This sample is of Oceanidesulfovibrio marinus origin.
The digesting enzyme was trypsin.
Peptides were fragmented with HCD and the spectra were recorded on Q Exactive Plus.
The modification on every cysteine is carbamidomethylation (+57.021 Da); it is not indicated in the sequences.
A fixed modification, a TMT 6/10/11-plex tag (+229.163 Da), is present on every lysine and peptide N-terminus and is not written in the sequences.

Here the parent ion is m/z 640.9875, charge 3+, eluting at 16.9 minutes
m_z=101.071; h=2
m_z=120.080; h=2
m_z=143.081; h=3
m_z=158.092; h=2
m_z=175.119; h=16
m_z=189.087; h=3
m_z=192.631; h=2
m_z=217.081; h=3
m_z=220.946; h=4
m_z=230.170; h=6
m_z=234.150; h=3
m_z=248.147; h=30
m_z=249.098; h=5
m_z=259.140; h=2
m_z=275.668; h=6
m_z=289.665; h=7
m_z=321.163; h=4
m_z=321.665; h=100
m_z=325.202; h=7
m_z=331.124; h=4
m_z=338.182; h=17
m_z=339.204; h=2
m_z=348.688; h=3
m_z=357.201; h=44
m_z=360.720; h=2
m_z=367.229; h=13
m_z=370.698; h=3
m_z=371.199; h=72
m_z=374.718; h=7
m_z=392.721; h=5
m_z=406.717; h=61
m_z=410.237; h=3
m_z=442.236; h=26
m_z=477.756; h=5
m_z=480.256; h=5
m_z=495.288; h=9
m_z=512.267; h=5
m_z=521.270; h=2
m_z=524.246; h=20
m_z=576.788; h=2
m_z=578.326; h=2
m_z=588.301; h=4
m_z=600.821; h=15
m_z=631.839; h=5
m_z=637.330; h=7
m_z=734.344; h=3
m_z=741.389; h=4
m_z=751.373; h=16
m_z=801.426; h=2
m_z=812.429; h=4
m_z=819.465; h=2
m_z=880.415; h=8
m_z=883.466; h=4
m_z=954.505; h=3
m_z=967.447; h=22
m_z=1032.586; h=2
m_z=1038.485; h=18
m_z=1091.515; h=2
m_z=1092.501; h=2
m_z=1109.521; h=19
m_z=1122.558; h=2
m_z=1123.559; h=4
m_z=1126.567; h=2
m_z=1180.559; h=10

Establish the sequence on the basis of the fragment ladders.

The precursor appears at m/z 640.9875 with charge 3+; its neutral mass is 1919.941 Da.

y series, read from the C-terminus, beginning at water plus a proton (19.018):
y1 175.119: +156.101 = R
y2 338.182: +163.063 = Y
y? 524.246: +186.064 = maybe W, or A + D, or E + G; order not shown
y? 637.330: +113.084 = L/I
y? 751.373: +114.043 = N
y? 880.415: +129.042 = E
y? 967.447: +87.032 = S
y? 1038.485: +71.038 = A
y? 1109.521: +71.036 = A
y? 1180.559: +71.038 = A
The last y ion falls 740.39 short of MH+, which corresponds to residues not identified by this step

b ions: N-terminus first, starting mass one proton (1.007):
b1 367.229: +366.222 = H with the terminal +229.16
b2 495.288: +128.059 = Q
b4 741.389: +246.101 = maybe M(+15.99) + V; order not shown
b5 812.429: +71.040 = A
b6 883.466: +71.037 = A
b7 954.505: +71.039 = A

Partial sequence: HQ<246.101>AAASENL<186.064>YR. L is written for L/I.

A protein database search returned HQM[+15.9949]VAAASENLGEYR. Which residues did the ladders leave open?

M[+15.9949]V weighs 246.104, for the gap of 246.101.
GE weighs 186.064, for the gap of 186.064.
Peptide mass: 1919.936 Da (calculated).

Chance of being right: 99%
Peak assignments:
mz,ion
101.071,Imm-Q
143.081,int. AA
158.092,y1-NH3
175.119,y1
189.087,int. SE-CO
217.081,int. SE
230.170,cleaved tag
248.147,b2²⁺
321.665,b3²⁺
331.124,int. SEN
338.182,y2
367.229,b1
371.199,b4²⁺
406.717,b5²⁺
442.236,b6²⁺
477.756,b7²⁺
495.288,b2
512.267,b8-H2O²⁺
521.270,b8²⁺
524.246,y4
576.788,b9-H2O²⁺
578.326,b3-CH4SO
637.330,y5
734.344,y6-NH3
741.389,b4
751.373,y6
812.429,b5
819.465,b6-CH4SO
880.415,y7
883.466,b6
954.505,b7
967.447,y8
1038.485,y9
1091.515,y10-H2O
1092.501,y10-NH3
1109.521,y10
1180.559,y11